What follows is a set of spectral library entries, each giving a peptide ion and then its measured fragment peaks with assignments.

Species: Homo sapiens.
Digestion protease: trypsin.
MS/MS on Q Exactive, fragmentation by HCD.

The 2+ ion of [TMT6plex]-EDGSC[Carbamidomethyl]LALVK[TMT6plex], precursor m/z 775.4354
173.1494 8
176.1594 9
188.1594 11
230.1700 100 whole tag
248.1803 9
287.1920 3
303.2228 10
331.2177 27 a1+
359.2124 27 b1+
376.2753 84 y1+
474.2393 64 b2+
475.3439 45 y2+
531.2606 13 b3+
588.4285 37 y3+
590.2980 9 a4+
618.2953 17 b4+
659.4651 29 y4+
687.3133 4
750.3281 17 a5+
760.3102 4 b5-H2O+
766.4338 14 p-H2O++
772.5486 15 y5+
778.3235 35 b5+
800.3992 10
863.4141 16 a6+
891.4070 42 b6+
932.5739 4 y6+
934.4522 7 a7+
962.4444 79 b7+
1075.5281 58 b8+
1076.6333 29 y8+
1146.6075 4 a9+
1173.6404 3 y9-H2O+
1174.5979 28 b9+
1191.6554 8 y9+
1218.6788 9
1320.7030 11
1391.7390 25
1392.7393 45
1395.7488 32
Posterior probability: 99%

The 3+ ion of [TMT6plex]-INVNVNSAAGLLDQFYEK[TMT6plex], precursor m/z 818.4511
136.0757 8 Imm-Y
184.0717 9 internal-NS-H2O
202.0821 9 internal-NS
214.1187 9 internal-NV
230.1700 48 whole tag
244.0924 16 internal-DQ
248.1803 9
283.1405 8
335.7077 14
343.2542 14 b1+
357.1768 9 internal-LDQ
376.2755 76 y1+
385.2417 27
442.2630 12
457.2969 39 b2+
468.2606 22
476.7738 77
485.7791 57
505.3181 65 y2+
512.2923 47
528.3707 12 a3+
556.3656 39 b3+
556.8171 13
572.8597 10
668.3813 93 y3+
670.4083 100 b4+
741.4832 14 a5+
769.4765 76 b5+
815.4494 53 y4+
883.5200 30 b6+
926.4805 21 y5-NH3+
943.5070 22 y5+
952.5403 14 b7-H2O+
970.5511 21 b7+
1041.5940 21 b8+
1058.5349 45 y6+
1112.6248 18 b9+
1169.6462 51 b10+
1171.6183 22 y7+
1282.7300 10 b11+
Posterior probability: 99%

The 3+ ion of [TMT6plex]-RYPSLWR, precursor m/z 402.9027
120.0808 14
136.0758 49 Imm-Y
158.0924 26 y1-NH3+
159.0916 100 Imm-W
172.6283 14
175.1189 85 y1+
185.0920 8 internal-PS
193.6394 54 b1++
230.1701 39 whole tag
231.6492 100
247.1964 13
248.1807 30
261.1734 48
299.1506 17
327.1452 8
329.6873 12 y5++
341.2499 18
344.1716 44 y2-NH3+
344.2482 27
344.7024 12
353.2152 26
361.1987 55 y2+
365.2302 59
367.2128 25 b4++
368.2426 23
369.2446 69
409.7580 63
469.7838 13
474.2823 48 y3+
502.7974 15
504.3137 50
525.2842 11
525.7959 17
526.7914 14
532.3085 85 b2-NH3+
561.3138 80 y4+
658.3671 61 y5+
716.3918 19 b4-NH3+
818.5084 17
821.4276 24 y6+
Posterior probability: 99%